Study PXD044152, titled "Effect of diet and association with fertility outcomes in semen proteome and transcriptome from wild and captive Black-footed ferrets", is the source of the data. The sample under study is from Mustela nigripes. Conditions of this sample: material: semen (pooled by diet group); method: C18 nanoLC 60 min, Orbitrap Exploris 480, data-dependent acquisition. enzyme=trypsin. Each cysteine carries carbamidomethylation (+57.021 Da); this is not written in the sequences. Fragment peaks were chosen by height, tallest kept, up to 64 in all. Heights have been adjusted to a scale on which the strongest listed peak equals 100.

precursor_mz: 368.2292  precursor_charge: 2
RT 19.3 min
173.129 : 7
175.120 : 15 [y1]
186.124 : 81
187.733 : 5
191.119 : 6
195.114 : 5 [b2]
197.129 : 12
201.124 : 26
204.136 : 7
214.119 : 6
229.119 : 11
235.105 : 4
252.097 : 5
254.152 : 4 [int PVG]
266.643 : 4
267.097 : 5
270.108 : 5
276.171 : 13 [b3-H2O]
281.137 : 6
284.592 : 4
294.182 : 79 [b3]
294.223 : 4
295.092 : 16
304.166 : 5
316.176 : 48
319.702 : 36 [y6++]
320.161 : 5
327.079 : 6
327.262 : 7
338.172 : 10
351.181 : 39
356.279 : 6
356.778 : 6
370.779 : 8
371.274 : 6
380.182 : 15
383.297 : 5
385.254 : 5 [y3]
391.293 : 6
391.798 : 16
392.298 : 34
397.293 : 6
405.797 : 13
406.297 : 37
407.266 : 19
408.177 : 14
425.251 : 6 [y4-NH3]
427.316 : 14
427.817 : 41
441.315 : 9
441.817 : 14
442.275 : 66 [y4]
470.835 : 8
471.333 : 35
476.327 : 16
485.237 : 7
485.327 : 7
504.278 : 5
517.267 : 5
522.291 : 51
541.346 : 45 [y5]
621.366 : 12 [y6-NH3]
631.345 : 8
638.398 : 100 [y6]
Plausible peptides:
* PPVGPLR | high
Elemental formula: C34H58N10O8 | Explained intensity: 34% | Bonds covered: 5 of 6 | Specificity: one end was not made by the enzyme | Stretches of unproven order: P5-L6